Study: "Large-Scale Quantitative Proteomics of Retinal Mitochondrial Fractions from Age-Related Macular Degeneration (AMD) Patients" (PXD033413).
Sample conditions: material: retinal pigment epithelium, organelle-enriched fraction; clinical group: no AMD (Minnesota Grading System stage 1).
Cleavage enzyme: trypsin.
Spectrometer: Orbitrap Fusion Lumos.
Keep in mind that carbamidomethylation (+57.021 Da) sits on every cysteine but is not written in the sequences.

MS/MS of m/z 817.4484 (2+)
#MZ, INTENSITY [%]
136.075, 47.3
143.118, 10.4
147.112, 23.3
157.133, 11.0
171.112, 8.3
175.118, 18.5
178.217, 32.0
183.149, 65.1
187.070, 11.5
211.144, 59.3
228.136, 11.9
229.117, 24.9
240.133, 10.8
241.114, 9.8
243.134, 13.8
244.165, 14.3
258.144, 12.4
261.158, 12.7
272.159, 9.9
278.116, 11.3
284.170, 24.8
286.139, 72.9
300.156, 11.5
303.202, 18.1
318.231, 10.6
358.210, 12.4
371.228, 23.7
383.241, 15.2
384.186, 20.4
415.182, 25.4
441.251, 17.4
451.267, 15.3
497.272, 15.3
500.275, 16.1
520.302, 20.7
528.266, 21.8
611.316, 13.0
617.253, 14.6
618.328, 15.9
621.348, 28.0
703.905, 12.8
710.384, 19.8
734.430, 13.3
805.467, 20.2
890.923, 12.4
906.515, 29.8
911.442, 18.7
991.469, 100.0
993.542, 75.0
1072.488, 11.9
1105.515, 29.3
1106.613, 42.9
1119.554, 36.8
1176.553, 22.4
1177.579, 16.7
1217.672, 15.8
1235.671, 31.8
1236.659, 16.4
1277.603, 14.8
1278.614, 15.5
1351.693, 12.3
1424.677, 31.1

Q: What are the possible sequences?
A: LDGLELSTAITHVHK
How sure: secure

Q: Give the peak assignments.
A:
147.112 y1
229.117 b2
258.144 a3
284.170 y2
286.139 b3
300.156 internal-GLE
383.241 y3
415.182 internal-DGLE
451.267 internal-ITHV
497.272 y9^2
520.302 y4
528.266 b5
621.348 y5
734.430 y6
805.467 y7
906.515 y8
993.542 y9
1106.613 y10
1217.672 y11-H2O
1235.671 y11

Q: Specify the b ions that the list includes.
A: b2, b3 and b5.

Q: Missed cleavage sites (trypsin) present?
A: Missed cleavages: none.

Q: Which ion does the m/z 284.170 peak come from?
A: The annotation at m/z 284.170 is y2, which stands for the last 2 residues (HK), charge 1+.